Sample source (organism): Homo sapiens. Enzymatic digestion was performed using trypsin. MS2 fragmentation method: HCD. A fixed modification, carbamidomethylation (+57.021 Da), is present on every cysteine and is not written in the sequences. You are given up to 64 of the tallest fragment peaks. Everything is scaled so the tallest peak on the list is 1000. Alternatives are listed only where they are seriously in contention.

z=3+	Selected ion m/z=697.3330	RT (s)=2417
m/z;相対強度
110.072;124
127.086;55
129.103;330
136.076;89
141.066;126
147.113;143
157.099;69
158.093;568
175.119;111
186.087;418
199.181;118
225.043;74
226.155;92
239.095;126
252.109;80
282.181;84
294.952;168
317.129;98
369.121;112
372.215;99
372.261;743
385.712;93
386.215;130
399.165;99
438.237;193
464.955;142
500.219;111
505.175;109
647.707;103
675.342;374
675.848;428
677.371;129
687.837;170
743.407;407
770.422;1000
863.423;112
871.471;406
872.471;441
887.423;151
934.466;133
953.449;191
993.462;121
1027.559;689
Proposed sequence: NAMNQDM[Oxidation]EIGVTPWDPKK
Conf.: 0.90
Mods: oxidation on M7 | Elemental formula: C89H140N24O30S2 | Monoisotopic mass: 2088.9609 Da | Error: +7.8 ppm | Cleavages seen: 7 of 17 | From protein: G protein-activated inward rectifier potassium channel 4 (KCNJ5, P48544) | Protein positions: 7-24 | Species: Homo sapiens | Stretches of unproven order: N1-A2, N4-I9, G10-V11, P13-D15, P16-K17
Peak labels: 129.103 y1-H2O, 147.113 y1, 157.099 internal GV, 158.093 a2, 186.087 b2, 226.155 internal PK, 317.129 b3, 372.261 y3, 385.712 y6(2+), 399.165 internal PWD, 505.175 internal NQDM[Oxidation], 770.422 y6, 871.471 y7, 872.471 y7 iso1, 887.423 y15(2+), 1027.559 y9